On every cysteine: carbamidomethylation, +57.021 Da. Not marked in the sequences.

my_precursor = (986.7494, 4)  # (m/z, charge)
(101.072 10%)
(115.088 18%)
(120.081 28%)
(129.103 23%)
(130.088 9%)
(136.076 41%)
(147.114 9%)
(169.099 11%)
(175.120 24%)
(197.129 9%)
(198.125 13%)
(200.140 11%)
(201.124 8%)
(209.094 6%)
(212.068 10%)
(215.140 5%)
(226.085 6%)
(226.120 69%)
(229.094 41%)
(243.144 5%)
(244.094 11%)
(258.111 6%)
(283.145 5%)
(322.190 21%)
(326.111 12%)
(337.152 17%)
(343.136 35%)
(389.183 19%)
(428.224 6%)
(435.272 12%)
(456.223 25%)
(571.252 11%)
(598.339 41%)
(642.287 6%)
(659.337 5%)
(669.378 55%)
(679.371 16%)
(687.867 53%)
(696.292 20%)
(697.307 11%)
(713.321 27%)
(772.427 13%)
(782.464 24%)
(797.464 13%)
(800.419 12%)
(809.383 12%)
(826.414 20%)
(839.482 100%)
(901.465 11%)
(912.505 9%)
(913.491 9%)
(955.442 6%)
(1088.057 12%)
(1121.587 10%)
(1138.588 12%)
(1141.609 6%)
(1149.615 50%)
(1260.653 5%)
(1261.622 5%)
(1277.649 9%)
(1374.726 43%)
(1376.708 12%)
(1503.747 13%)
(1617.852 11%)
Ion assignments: 175.120 (y1) | 322.190 (y2) | 435.272 (y3) | 598.339 (y4) | 669.378 (y5) | 782.464 (y6) | 839.482 (y7) | 1149.615 (y9) | 1374.726 (y11) | 687.867 (y11^2) | 229.094 (b2) | 343.136 (b3) | 456.223 (b4) | 571.252 (b5) | 642.287 (b6) | 713.321 (b7) | 826.414 (b8) | 955.442 (b9) | 1260.653 (y10-NH3) | 800.419 (y13-NH3^2) | 212.068 (b2-NH3) | 326.111 (b3-NH3) | 696.292 (b7-NH3) | 809.383 (b8-NH3) | 428.224 (a4) | 197.129 (internal-LT-H2O) | 198.125 (internal-PQ-CO) | 215.140 (internal-LT) | 226.085 (internal-EN-H2O) | 226.120 (internal-PQ) | 243.144 (internal-NK) | 244.094 (internal-EN) | 258.111 (internal-DAA) | 389.183 (internal-PQY) | 101.072 (imm. Q) | 120.081 (imm. F) | 136.076 (imm. Y)
Call: NNNIDAAIENIENMLTSENKVIEPQYFGLAYLFR 0.99
Mods: none
Theoretical neutral mass: 3942.9462 Da
Precursor error: +5.6 ppm
Matched intensity: 75%
Bonds covered: 17 of 33
Taxon: Homo sapiens
Precursor neutral mass: 3942.968 Da
Stretches of unproven order: N10-E23, P24-Q25, Y26-F27

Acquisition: Taxon: Homo sapiens. Experimental condition: material: cell line; strain: OVCA433. Proteolytic enzyme: trypsin. Fragmentation = HCD.